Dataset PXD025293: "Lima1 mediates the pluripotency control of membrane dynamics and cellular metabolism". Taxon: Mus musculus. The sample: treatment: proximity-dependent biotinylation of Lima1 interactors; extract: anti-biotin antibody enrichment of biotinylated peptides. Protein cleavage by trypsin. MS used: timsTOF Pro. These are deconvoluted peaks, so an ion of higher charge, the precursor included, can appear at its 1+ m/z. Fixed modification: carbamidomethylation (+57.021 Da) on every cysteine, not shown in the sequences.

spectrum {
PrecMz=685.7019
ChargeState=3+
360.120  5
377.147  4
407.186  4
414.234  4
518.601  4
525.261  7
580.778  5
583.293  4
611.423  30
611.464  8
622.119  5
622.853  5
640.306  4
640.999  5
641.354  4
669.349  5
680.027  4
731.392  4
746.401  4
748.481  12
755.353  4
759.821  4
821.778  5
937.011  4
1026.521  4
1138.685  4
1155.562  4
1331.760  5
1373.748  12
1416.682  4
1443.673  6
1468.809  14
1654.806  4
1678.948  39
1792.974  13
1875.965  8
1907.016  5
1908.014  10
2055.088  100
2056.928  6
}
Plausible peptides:
- FNDPIHGHIEFHPLLIR | firm, 99%
PTMs: none | Formula: C97H143N27O23 | Theoretical neutral mass: 2054.0850 Da | Explained intensity: 61% | Source protein: Deoxynucleoside triphosphate triphosphohydrolase SAMHD1 (Samhd1, Q60710) | Protein's organism: Mus musculus | Peptide ends: one end was not made by the enzyme
Peaks accounted for: 360.120 -> b3-NH3, 377.147 -> b3, 580.778 -> b10++, 611.423 -> y5, 680.027 -> parent-NH3+++, 748.481 -> y6, 1331.760 -> y11, 1468.809 -> y12, 1654.806 -> b14, 1678.948 -> y14, 1908.014 -> y16, 2055.088 -> parent